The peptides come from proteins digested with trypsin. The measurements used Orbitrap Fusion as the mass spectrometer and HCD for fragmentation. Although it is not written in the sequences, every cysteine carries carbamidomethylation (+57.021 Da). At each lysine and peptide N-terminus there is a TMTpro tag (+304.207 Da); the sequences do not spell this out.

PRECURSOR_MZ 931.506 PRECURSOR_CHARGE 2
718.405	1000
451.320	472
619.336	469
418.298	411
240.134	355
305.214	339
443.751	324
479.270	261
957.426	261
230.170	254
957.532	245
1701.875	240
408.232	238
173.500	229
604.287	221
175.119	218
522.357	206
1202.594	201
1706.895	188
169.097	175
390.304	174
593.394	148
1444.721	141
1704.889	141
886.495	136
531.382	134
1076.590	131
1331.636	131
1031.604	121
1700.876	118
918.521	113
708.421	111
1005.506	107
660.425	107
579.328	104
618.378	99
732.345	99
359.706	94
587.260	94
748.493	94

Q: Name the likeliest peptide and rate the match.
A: LLESGGGLVQPGGSMR (confidence 99%)

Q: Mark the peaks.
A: 175.119 y1, 305.214 intact tag, 390.304 a1, 418.298 b1, 531.382 b2, 587.260 y6-NH3, 604.287 y6, 660.425 b3, 732.345 y7, 918.521 b7, 1031.604 b8, 1202.594 y13, 1331.636 y14, 1444.721 y15

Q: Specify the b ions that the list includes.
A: b1, b2, b3, b7 and b8.

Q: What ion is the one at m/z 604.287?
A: The ion observed at m/z 604.287 is y6. It represents the last 6 residues (PGGSMR), charge 1+.